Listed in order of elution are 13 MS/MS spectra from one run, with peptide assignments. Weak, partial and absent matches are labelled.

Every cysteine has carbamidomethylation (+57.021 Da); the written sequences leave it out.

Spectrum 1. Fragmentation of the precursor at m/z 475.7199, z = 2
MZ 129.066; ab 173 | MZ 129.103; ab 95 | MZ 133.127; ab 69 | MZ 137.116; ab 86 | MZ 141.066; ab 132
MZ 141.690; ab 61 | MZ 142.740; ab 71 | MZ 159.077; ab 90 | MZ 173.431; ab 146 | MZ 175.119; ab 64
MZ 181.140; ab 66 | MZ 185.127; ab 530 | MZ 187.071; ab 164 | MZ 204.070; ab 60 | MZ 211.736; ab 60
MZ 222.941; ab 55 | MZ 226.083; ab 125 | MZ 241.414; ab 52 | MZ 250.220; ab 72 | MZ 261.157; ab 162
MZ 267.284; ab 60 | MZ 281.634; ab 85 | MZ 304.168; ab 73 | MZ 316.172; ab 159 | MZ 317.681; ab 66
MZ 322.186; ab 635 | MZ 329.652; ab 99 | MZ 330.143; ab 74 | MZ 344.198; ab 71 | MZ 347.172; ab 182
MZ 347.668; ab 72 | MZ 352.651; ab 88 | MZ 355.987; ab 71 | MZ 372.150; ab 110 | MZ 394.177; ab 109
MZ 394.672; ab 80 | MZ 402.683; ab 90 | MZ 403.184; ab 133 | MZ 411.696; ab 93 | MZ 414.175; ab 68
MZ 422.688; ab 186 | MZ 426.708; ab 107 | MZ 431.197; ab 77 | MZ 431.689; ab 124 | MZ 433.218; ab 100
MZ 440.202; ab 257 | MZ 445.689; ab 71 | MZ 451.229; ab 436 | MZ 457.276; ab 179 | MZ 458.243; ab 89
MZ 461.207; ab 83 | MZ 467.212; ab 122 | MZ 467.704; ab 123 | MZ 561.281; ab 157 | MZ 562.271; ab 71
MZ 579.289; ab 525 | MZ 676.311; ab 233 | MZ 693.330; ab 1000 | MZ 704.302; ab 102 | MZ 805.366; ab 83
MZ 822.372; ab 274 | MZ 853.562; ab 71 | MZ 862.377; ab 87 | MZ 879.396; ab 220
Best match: AGENQEHR(+10) (confidence 99%)
Calculated mass: 949.4241 Da
Peak labels: {"y1": 185.127, "y2": 322.186, "y3": 451.229, "y4": 579.289, "y5": 693.330, "y5²⁺": 347.172, "y6": 822.372, "y6²⁺": 411.696, "y7": 879.396, "y7²⁺": 440.202, "b2": 129.066, "b4": 372.150, "y3-H2O": 433.218, "y4-H2O": 561.281, "y4-NH3²⁺": 281.634, "y5-NH3": 676.311, "y6-H2O²⁺": 402.683, "y7-NH3": 862.377, "y7-H2O²⁺": 431.197, "y7-NH3²⁺": 431.689, "precursor-NH3²⁺": 467.212, "internal-GE-CO": 159.077, "internal-GE": 187.071}

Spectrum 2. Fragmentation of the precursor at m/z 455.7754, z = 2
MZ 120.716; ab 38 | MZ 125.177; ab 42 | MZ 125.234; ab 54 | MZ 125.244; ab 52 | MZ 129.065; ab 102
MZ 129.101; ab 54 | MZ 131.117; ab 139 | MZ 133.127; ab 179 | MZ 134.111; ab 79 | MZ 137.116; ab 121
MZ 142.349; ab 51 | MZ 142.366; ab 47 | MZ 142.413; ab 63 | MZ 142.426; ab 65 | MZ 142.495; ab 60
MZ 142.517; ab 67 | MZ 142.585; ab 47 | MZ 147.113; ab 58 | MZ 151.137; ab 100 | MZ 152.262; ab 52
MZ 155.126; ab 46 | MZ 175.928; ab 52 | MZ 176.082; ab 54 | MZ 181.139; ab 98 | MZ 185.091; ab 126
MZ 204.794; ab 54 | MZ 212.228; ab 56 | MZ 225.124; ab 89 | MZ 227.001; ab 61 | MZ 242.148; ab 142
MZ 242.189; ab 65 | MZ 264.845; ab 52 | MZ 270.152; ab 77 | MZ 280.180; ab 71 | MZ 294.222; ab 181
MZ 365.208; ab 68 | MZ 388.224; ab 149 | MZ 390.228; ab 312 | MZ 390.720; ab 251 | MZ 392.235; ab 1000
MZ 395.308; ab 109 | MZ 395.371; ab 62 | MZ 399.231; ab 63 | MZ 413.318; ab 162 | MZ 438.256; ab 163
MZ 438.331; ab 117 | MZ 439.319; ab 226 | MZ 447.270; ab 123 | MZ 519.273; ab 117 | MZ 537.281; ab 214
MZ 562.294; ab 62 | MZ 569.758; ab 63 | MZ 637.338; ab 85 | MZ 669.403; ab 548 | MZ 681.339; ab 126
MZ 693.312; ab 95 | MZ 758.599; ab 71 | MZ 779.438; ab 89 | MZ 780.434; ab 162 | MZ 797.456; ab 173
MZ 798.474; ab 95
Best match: LQK(+4)EQEK(+4) (confidence 99%)
Calculated mass: 909.5371 Da
Peak labels: {"y1": 151.137, "y2": 280.180, "y4": 537.281, "y5": 669.403, "y6": 797.456, "y6²⁺": 399.231, "b2": 242.148, "y1-H2O": 133.127, "y1-NH3": 134.111, "y3-H2O": 390.228, "y4-H2O": 519.273, "y6-H2O": 779.438, "y6-NH3": 780.434, "y6-NH3²⁺": 390.720, "b2-NH3": 225.124, "precursor-NH3²⁺": 447.270}

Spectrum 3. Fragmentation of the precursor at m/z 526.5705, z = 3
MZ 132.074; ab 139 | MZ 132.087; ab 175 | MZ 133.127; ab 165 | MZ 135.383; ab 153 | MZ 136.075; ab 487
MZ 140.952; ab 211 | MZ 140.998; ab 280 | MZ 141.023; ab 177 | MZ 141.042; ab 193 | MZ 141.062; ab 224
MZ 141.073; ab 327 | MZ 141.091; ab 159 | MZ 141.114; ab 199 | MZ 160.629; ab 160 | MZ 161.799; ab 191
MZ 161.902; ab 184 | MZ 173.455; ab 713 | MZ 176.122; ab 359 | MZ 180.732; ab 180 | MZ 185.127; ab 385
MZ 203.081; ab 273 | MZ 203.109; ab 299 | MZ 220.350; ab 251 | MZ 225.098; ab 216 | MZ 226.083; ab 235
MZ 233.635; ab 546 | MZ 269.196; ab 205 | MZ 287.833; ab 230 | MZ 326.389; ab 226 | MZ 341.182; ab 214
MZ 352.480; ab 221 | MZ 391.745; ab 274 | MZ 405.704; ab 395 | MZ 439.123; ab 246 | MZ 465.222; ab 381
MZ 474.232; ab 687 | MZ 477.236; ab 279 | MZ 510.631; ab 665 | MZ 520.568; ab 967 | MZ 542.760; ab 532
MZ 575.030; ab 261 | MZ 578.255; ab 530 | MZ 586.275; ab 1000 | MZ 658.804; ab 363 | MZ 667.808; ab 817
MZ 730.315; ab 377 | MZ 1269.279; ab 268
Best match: ENYSHHTQDDR(+10)R(+10) (confidence 99%)
Calculated mass: 1576.6882 Da
Peak labels: {"y1": 185.127, "y2²⁺": 176.122, "y3²⁺": 233.635, "y6²⁺": 405.704, "y7²⁺": 474.232, "y8²⁺": 542.760, "y9²⁺": 586.275, "y10²⁺": 667.808, "y7-H2O²⁺": 465.222, "y10-H2O²⁺": 658.804, "b2-H2O": 226.083, "precursor-H2O³⁺": 520.568, "internal-SH": 225.098, "Imm-Y": 136.075}

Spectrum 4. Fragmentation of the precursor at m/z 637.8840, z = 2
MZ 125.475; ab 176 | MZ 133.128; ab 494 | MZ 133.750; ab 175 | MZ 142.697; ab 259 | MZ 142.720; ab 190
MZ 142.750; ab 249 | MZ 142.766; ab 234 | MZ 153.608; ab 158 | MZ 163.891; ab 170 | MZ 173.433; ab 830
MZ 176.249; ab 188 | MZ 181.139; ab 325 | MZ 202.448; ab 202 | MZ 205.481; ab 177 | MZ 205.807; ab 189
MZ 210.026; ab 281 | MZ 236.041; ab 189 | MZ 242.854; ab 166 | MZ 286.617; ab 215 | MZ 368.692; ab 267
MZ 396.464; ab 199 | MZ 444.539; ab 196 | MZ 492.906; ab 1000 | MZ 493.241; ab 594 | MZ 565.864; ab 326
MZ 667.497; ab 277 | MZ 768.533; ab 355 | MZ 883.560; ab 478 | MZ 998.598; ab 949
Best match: SGK(+4)DDTQIIK(+4)R(+6) (confidence 99%)
Calculated mass: 1273.7537 Da
Peak labels: {"y1": 181.139, "y5": 667.497, "y6": 768.533, "y7": 883.560, "y8": 998.598, "y9²⁺": 565.864}

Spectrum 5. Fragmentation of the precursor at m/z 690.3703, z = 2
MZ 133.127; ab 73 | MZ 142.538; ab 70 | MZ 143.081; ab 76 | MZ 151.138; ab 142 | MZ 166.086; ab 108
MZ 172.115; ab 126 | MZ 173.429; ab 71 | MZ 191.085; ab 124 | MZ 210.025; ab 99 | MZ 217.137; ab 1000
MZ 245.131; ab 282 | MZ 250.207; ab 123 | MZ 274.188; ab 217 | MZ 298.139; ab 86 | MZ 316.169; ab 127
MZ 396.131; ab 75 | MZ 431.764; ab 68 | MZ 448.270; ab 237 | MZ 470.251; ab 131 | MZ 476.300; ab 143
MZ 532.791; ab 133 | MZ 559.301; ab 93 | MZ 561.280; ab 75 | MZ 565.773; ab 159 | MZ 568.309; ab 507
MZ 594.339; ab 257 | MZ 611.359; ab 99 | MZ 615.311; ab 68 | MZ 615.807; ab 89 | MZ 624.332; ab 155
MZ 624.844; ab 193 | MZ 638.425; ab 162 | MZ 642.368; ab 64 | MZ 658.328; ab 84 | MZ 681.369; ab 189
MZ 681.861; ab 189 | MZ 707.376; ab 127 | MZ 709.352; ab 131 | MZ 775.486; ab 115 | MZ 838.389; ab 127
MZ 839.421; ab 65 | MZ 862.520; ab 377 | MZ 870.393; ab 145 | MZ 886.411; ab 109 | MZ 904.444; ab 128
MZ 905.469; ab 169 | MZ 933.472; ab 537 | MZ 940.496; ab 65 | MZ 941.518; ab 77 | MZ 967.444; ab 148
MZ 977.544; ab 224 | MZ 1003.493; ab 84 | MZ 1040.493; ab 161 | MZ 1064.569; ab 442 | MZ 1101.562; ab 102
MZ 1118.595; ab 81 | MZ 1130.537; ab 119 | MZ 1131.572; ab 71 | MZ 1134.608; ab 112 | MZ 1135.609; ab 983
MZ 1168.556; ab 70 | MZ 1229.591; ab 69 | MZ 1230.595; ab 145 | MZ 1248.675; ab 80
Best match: MIASDSHR(+6)PEVK(+4) (confidence 99%)
Calculated mass: 1378.7272 Da
Peak labels: {"y1": 151.138, "y2": 250.207, "y4": 476.300, "y5": 638.425, "y6": 775.486, "y7": 862.520, "y7²⁺": 431.764, "y8": 977.544, "y9": 1064.569, "y9²⁺": 532.791, "y10": 1135.609, "y10²⁺": 568.309, "y11": 1248.675, "y11²⁺": 624.844, "b2": 245.131, "b3": 316.169, "b8": 904.444, "b10": 1130.537, "b10²⁺": 565.773, "b11": 1229.591, "b11²⁺": 615.311, "y1-H2O": 133.127, "y10-NH3": 1118.595, "y10-H2O²⁺": 559.301, "a2": 217.137, "precursor-H2O²⁺": 681.369, "precursor-NH3²⁺": 681.861, "b11²⁺ M+1": 615.807}

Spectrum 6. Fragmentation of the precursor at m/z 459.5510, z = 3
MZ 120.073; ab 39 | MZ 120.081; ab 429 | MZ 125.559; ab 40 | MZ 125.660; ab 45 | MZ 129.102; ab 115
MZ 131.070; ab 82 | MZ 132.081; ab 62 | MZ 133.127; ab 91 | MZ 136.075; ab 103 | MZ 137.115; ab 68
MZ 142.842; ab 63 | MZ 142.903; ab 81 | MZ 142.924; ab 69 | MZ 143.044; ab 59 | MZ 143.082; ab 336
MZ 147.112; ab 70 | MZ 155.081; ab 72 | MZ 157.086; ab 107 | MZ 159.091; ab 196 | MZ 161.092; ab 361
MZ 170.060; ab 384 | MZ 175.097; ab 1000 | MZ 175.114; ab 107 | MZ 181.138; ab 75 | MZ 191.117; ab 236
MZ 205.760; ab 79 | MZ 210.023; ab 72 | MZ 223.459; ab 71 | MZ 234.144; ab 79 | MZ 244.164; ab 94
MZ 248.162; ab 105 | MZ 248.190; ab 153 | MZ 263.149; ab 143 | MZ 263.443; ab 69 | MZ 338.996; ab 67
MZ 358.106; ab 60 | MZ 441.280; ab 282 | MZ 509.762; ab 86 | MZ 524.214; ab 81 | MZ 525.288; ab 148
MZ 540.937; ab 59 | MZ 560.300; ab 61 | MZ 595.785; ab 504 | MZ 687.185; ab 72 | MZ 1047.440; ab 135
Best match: WGDR(+6)DSEGTWR(+6) (confidence 60%); else none of these (confidence 40%)
Peak labels: {"y1": 181.138, "y4": 525.288, "y4²⁺": 263.149, "y8²⁺": 509.762, "y10²⁺": 595.785, "Imm-W": 159.091}

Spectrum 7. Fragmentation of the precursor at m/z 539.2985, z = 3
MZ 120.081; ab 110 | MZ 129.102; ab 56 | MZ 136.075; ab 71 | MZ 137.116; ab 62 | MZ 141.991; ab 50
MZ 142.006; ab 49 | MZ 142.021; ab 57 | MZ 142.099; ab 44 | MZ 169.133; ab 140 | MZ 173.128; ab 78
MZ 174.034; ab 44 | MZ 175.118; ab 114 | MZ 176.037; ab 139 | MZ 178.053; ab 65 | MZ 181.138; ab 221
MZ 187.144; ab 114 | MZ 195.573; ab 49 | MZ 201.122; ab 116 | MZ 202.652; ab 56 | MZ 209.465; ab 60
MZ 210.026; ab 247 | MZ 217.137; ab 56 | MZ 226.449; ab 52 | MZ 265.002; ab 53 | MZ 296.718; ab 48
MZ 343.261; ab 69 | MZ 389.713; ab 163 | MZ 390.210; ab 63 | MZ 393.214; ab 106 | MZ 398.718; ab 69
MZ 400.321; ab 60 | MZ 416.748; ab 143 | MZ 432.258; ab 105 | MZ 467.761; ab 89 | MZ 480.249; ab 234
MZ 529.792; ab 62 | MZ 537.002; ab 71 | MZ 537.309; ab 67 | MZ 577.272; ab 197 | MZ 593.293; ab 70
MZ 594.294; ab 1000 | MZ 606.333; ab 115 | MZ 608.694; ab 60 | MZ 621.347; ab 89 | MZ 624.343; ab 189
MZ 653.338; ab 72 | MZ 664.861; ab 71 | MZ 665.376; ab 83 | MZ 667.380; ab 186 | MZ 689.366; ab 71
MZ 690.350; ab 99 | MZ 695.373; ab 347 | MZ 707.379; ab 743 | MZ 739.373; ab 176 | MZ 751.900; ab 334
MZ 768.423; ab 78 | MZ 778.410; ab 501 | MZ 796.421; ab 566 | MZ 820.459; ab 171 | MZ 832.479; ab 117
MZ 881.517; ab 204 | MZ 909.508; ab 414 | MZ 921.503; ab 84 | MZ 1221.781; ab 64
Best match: R(+6)LSSSSATLLNSPDR(+6) (confidence 99%)
Calculated mass: 1614.8728 Da
Peak labels: {"y1": 181.138, "y3": 393.214, "y4": 480.249, "y5": 594.294, "y6": 707.379, "y7": 820.459, "y8": 921.503, "b5": 537.309, "b6": 624.343, "b7": 695.373, "b8": 796.421, "b8²⁺": 398.718, "b9": 909.508, "y5-NH3": 577.272, "y6-H2O": 689.366, "y6-NH3": 690.350, "b4-H2O": 432.258, "b6-H2O": 606.333, "b8-H2O": 778.410, "b8-H2O²⁺": 389.713, "b8-NH3²⁺": 390.210, "a7": 667.380, "a8": 768.423, "a9": 881.517, "internal-LS-CO": 173.128, "internal-LS": 201.122}

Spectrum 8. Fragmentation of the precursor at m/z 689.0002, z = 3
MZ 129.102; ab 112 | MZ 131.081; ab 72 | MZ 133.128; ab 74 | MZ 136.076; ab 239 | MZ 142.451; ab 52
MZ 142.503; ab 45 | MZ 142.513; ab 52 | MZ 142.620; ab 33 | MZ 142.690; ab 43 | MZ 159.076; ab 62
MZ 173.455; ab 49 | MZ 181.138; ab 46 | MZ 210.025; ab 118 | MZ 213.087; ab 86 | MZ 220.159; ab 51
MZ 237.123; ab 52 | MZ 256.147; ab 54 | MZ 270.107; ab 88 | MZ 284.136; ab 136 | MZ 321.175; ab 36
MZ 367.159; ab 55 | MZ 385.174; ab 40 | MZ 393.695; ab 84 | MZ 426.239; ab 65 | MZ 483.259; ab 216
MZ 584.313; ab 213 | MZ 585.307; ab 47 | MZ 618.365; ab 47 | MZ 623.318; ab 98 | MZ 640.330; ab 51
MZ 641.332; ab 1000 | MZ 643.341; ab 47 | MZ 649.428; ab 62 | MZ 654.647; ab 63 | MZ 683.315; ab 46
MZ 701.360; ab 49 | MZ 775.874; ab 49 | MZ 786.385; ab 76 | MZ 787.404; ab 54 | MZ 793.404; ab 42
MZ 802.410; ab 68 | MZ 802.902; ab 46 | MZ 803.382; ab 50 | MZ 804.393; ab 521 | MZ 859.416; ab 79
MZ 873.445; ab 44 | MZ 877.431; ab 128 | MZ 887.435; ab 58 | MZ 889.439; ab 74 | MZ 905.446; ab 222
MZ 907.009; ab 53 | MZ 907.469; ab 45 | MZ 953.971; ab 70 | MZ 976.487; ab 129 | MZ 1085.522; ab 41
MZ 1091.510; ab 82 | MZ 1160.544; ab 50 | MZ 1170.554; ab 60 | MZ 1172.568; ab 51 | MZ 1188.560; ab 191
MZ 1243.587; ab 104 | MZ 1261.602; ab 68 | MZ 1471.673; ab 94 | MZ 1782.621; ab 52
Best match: ASESSK(+4)PWPDATYGTGSASR(+6) (confidence 99%)
Calculated mass: 2063.9793 Da
Peak labels: {"y1": 181.138, "y4": 426.239, "y5": 483.259, "y6": 584.313, "y7": 641.332, "y7²⁺": 321.175, "y8": 804.393, "y9": 905.446, "y10": 976.487, "y11": 1091.510, "y12": 1188.560, "y14": 1471.673, "y15²⁺": 802.410, "y17²⁺": 889.439, "y18²⁺": 953.971, "b2": 159.076, "b8": 877.431, "b11": 1160.544, "b12": 1261.602, "y7-H2O": 623.318, "y8-H2O": 786.385, "y8-H2O²⁺": 393.695, "y9-H2O": 887.435, "y12-H2O": 1170.554, "y15-H2O²⁺": 793.404, "b3-H2O": 270.107, "b8-H2O": 859.416, "b12-H2O": 1243.587, "a2": 131.081, "precursor-NH3³⁺": 683.315, "internal-PD": 213.087, "internal-SK(+4)": 220.159, "internal-PDAT": 385.174, "Imm-Y": 136.076}

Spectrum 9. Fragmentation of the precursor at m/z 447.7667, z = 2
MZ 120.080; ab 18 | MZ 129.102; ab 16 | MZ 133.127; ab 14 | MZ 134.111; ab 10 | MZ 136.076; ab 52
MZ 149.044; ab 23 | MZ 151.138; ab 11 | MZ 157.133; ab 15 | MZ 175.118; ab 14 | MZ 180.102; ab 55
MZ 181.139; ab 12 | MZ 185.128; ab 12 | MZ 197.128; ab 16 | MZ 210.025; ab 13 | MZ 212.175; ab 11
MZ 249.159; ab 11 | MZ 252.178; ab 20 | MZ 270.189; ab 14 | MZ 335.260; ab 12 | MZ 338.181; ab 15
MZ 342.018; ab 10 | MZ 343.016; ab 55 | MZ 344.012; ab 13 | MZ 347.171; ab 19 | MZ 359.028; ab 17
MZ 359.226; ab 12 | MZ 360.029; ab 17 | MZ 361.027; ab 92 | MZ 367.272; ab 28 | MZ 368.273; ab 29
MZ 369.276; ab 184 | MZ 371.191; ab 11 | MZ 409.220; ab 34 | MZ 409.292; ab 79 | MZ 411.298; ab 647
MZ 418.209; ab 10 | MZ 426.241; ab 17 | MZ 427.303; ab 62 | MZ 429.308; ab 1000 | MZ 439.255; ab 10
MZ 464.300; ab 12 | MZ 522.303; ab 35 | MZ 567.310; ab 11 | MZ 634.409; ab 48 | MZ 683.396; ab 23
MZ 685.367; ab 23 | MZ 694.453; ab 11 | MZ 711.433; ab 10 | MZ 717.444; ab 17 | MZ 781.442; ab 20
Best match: LM(ox)GLEALK(+4) (confidence 80%); else none of these (confidence 20%)
Peak labels: {"y1": 151.138, "y3": 335.260, "y4": 464.300, "y6": 634.409, "y7": 781.442, "y1-H2O": 133.127, "y1-NH3": 134.111, "y7-CH4SO": 717.444, "b2-CH4SO": 197.128, "b6-CH4SO": 567.310, "precursor-NH3²⁺": 439.255}

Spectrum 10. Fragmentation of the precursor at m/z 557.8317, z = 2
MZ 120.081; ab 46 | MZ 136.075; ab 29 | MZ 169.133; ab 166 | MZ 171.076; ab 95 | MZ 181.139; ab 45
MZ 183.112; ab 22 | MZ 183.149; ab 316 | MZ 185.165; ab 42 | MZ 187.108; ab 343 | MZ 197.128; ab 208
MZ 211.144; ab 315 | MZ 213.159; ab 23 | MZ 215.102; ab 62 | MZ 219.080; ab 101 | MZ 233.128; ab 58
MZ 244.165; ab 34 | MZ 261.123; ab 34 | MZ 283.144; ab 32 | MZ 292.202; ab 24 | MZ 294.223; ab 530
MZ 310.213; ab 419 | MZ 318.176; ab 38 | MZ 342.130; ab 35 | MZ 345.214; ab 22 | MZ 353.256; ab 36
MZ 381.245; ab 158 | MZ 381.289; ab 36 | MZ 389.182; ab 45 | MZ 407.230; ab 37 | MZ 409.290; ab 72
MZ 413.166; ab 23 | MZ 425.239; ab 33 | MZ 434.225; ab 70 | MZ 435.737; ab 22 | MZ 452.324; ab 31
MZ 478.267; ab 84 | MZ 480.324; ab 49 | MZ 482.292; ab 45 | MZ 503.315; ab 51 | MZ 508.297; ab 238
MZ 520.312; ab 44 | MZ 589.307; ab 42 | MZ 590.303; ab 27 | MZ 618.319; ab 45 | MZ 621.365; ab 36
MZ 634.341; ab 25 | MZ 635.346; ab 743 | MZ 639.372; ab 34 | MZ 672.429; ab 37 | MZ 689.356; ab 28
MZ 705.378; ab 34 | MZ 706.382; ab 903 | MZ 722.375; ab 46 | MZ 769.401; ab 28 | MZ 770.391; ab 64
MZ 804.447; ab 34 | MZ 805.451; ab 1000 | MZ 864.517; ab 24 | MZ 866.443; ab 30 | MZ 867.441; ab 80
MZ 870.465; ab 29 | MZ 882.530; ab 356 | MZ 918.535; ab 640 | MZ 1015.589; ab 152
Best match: VPLVAPEDLR(+6) (confidence 99%)
Calculated mass: 1113.6489 Da
Peak labels: {"y1": 181.139, "y2": 294.223, "y5": 635.346, "y5²⁺": 318.176, "y6": 706.382, "y7": 805.451, "y8": 918.535, "y9": 1015.589, "y9²⁺": 508.297, "b2": 197.128, "b3": 310.213, "y5-NH3": 618.319, "y6-NH3": 689.356, "b3-H2O": 292.202, "a2": 169.133, "internal-PL-CO": 183.149, "internal-LV-CO": 185.165, "internal-PL": 211.144, "internal-LV": 213.159, "internal-PED": 342.130, "internal-APED": 413.166}

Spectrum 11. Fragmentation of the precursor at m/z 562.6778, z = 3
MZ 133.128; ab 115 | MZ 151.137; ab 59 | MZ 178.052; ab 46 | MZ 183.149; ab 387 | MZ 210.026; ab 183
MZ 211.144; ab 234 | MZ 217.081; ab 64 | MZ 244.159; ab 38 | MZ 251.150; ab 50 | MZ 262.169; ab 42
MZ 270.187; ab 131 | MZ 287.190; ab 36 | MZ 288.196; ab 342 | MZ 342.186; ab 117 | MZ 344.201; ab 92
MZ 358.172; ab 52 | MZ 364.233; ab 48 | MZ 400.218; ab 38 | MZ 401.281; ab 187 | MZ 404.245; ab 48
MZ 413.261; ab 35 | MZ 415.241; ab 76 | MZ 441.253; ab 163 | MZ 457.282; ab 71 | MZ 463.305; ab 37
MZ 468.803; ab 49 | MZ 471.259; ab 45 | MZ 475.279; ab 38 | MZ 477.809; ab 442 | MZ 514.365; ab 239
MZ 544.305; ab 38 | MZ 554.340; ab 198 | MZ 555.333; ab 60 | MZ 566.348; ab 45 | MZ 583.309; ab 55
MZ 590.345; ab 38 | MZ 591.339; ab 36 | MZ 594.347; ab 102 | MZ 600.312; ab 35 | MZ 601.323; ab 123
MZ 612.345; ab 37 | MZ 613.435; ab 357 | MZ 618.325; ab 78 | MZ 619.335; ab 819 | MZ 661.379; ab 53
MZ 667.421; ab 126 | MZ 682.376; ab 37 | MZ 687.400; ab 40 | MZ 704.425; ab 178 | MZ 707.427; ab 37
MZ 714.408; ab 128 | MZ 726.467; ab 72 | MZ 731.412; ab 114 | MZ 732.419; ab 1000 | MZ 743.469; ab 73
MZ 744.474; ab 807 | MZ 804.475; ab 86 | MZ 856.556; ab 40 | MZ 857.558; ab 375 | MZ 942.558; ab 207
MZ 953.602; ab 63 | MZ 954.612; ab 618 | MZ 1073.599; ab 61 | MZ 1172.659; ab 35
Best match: K(+4)EAAASGLPLMVIIHK(+4) (confidence 99%)
Calculated mass: 1685.0150 Da
Peak labels: {"y1": 151.137, "y2": 288.196, "y3": 401.281, "y4": 514.365, "y5": 613.435, "y6": 744.474, "y7": 857.558, "y8": 954.612, "y8²⁺": 477.809, "b2": 262.169, "b4": 404.245, "b5": 475.279, "b7": 619.335, "b8": 732.419, "b9²⁺": 415.241, "b10": 942.558, "b11": 1073.599, "b12": 1172.659, "y1-H2O": 133.128, "y2-H2O": 270.187, "y14-NH3²⁺": 704.425, "b2-H2O": 244.159, "b6-H2O": 544.305, "b7-H2O": 601.323, "b8-H2O": 714.408, "a7": 591.339, "internal-LP-CO": 183.149, "internal-LP": 211.144, "internal-IH": 251.150, "internal-PLM": 342.186, "internal-LMV": 344.201, "internal-IIH": 364.233, "internal-PLMV": 441.253, "internal-LMVI": 457.282, "internal-VIIH": 463.305, "internal-PLMVI": 554.340, "internal-PLMVII": 667.421}

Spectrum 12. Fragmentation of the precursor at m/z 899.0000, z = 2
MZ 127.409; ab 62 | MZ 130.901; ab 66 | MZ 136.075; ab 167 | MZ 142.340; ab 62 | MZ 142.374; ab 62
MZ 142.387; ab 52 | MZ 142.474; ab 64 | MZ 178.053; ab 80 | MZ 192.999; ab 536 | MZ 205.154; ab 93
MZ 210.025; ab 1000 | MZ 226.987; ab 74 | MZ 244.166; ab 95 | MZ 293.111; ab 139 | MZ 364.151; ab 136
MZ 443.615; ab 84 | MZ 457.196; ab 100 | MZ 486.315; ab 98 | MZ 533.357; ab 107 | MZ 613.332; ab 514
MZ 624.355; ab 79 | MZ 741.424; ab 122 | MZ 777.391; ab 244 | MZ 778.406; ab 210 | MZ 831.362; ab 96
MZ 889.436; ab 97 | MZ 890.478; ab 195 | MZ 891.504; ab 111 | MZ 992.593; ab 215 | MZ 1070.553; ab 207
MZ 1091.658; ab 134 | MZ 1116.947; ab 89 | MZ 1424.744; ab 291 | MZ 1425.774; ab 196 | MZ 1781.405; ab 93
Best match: YEAAGTLVTLSSAPTAIK(+4) (confidence 90%)
Calculated mass: 1795.9869 Da
Peak labels: {"y5": 533.357, "y10": 992.593, "y11": 1091.658, "b2": 293.111, "b3": 364.151, "precursor-NH3²⁺": 890.478, "Imm-Y": 136.075}

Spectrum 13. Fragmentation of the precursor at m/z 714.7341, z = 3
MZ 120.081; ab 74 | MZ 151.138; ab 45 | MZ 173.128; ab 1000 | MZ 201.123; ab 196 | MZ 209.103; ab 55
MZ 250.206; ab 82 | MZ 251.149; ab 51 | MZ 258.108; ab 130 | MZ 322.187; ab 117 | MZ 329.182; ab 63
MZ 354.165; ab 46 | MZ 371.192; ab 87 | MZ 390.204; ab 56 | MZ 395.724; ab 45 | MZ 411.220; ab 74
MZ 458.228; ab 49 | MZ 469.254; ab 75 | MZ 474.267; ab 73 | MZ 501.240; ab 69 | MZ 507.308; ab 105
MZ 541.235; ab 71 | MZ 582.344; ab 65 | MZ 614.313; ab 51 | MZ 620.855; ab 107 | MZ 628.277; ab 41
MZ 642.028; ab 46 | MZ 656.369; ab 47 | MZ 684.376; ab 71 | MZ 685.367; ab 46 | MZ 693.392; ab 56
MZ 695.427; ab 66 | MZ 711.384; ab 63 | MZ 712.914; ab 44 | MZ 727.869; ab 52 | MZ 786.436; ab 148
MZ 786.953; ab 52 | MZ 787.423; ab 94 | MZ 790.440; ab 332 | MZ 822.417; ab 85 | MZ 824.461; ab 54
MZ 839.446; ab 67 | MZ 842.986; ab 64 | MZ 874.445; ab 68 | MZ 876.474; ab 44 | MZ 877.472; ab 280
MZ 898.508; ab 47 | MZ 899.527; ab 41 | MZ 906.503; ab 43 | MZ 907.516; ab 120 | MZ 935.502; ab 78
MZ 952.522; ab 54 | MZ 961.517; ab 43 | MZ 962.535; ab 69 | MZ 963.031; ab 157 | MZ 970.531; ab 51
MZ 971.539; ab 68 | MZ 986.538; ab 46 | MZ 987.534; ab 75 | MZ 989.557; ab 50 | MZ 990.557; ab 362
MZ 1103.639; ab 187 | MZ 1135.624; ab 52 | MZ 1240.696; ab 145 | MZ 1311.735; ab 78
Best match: SLQELFLAHILSPWGAEVK(+4) (confidence 99%)
Calculated mass: 2141.1823 Da
Peak labels: {"y1": 151.138, "y2": 250.206, "y5": 507.308, "y6": 693.392, "y7": 790.440, "y7²⁺": 395.724, "y8": 877.472, "y9": 990.557, "y10": 1103.639, "y11": 1240.696, "y11²⁺": 620.855, "y12": 1311.735, "y12²⁺": 656.369, "y13²⁺": 712.914, "y15²⁺": 842.986, "y16²⁺": 907.516, "y17²⁺": 971.539, "b2": 201.123, "b3": 329.182, "b4": 458.228, "y16-H2O²⁺": 898.508, "y17-H2O²⁺": 962.535, "y17-NH3²⁺": 963.031, "b10-NH3": 1135.624, "b18-H2O²⁺": 987.534, "a2": 173.128, "internal-AH": 209.103, "internal-HI": 251.149, "internal-QE": 258.108, "internal-LAH": 322.187, "internal-LQE": 371.192, "internal-ELF": 390.204, "internal-FLAH": 469.254, "Imm-F": 120.081}

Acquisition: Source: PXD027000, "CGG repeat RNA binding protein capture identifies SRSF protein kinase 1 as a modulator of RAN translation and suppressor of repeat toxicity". The sample comes from Homo sapiens. Proteins were proteolysed with trypsin. Fragmentation by HCD; spectra measured on Orbitrap Fusion.